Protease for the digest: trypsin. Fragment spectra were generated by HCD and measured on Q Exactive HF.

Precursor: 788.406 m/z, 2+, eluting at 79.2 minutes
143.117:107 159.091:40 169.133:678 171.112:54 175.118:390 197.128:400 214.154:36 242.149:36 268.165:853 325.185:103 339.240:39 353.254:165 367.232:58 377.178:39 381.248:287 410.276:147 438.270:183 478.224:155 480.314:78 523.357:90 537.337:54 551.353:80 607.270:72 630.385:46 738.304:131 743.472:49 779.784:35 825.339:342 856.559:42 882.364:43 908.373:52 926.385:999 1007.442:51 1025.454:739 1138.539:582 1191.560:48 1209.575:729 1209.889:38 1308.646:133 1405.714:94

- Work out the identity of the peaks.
  175.118 -> y1+ +R, 377.178 -> y3+ +SD, 478.224 -> y4+ +T, 607.270 -> y5+ +E, 738.304 -> y6+ +M, 825.339 -> y7+ +S, 926.385 -> y8+ +T, 1025.454 -> y9+ +V, 1138.539 -> y10+ +L, 1209.575 -> y11+ +A, 1308.646 -> y12+ +V, 171.112 -> b2+ +GL, 268.165 -> b3+ +P, 367.232 -> b4+ +V, 438.270 -> b5+ +A, 551.353 -> b6+ +L, 908.373 -> y8-H2O+, 1007.442 -> y9-H2O+, 1191.560 -> y11-H2O+, 143.117 -> a2+, 339.240 -> a4+, 410.276 -> a5+, 523.357 -> a6+, 169.133 -> internal PV-CO, 197.128 -> internal PV, 381.248 -> internal LPVA, 480.314 -> internal PVALV

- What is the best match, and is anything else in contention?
  1) GLPVALVTSMETSDR, secure, 99%

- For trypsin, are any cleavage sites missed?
  No.